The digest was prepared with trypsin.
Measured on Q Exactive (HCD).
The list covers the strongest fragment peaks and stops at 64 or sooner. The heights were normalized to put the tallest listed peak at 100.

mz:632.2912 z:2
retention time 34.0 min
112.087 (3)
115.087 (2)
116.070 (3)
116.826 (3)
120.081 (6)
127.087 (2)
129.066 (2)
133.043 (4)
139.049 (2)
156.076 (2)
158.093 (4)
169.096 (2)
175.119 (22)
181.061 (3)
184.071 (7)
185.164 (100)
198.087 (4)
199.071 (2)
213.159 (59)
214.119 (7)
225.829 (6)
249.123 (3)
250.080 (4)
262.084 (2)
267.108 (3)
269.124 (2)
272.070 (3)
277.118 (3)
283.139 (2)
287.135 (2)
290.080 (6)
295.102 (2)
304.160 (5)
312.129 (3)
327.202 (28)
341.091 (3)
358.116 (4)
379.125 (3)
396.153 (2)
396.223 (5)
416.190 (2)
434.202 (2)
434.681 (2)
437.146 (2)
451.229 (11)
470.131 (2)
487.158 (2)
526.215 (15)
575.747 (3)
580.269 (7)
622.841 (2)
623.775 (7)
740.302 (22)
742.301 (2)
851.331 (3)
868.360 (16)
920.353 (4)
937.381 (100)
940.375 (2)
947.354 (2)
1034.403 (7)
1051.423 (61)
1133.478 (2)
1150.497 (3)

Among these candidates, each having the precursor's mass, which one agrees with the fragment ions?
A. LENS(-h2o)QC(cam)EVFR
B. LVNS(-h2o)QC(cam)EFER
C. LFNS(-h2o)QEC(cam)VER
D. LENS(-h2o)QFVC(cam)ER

B fits best. Ion types: b and y; matched: 3 for A, 15 for B, 4 for C and 4 for D.

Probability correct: 0.90
Peak labels:
175.12,y1 +R
304.16,y2 +E
451.23,y3 +F
580.27,y4 +E
740.30,y5 +C(cam)
868.36,y6 +Q
434.68,y6²⁺
937.38,y7 +S(-h2o)
1051.42,y8 +N
526.22,y8²⁺
1150.50,y9 +V
575.75,y9²⁺
213.16,b2 +LV
327.20,b3 +N
396.22,b4 +S(-h2o)
158.09,y1-NH3
287.14,y2-NH3
434.20,y3-NH3
851.33,y6-NH3
920.35,y7-NH3
1034.40,y8-NH3
185.16,a2
623.78,precursor-NH3²⁺
156.08,int(NS(-h2o)-CO)
184.07,int(NS(-h2o))
198.09,int(S(-h2o)Q)
214.12,int(VN)
249.12,int(EF-CO)
262.08,int(C(cam)E-CO)
272.07,int(C(cam)E-H2O)
277.12,int(EF)
283.14,int(VNS(-h2o))
290.08,int(C(cam)E)
312.13,int(NS(-h2o)Q)
358.12,int(S(-h2o)QC(cam))
437.15,int(C(cam)EF)
487.16,int(S(-h2o)QC(cam)E)
112.09,Imm-R-NH3
120.08,Imm-F
133.04,Imm-C(cam)